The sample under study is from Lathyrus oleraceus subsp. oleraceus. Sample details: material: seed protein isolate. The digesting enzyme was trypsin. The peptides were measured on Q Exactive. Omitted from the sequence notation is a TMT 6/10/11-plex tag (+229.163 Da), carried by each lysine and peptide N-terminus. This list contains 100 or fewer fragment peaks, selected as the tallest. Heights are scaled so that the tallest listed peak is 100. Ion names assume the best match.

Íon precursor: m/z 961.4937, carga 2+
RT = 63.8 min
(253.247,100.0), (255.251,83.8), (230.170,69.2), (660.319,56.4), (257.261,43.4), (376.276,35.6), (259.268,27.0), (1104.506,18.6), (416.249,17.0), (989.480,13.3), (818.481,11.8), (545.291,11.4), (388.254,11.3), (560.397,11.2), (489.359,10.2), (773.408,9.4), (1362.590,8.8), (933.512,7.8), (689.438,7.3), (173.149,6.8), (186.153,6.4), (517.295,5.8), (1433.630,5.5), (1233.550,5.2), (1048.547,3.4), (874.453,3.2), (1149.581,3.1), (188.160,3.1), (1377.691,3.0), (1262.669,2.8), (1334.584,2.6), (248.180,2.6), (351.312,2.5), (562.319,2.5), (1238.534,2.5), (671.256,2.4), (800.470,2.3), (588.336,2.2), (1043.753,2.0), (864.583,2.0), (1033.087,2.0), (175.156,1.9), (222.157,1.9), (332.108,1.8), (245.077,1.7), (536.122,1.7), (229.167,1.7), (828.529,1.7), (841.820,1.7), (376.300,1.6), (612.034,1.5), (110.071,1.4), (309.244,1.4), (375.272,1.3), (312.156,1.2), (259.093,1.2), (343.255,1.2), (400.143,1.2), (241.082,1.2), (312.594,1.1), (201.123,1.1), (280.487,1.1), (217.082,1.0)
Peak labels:
y1: 376.276
y2: 489.359
y3: 560.397
y4: 689.438
y5: 818.481
y6: 933.512
y8: 1149.581
y9: 1262.669
y10: 1377.691
b1: 416.249
b2: 545.291
b3: 660.319
b4: 773.408
b5: 874.453
b6: 989.480
b7: 1104.506
b8: 1233.550
b9: 1362.590
b10: 1433.630
y5-H2O: 800.470
a1: 388.254
a2: 517.295
int. TD: 217.082
int. EE-H2O: 241.082
int. ED: 245.077
int. EE: 259.093
int. TDD: 332.108
whole tag: 230.170
Matches:
  WEDLTDDEEAIK (prob. 99%)
PTMs: only the fixed ones
Formula: C79[13C]8H134N16[15N]2O30
Precursor error: +0.3 ppm
Explained intensity: 51%
Bonds covered: 11 of 11
From protein: Alpha-dioxygenase PIOX (alphaDOX1, Q5GQ66)
Position in protein: 514-525
Precursor neutral mass: 1920.973 Da
Order taken from the database: none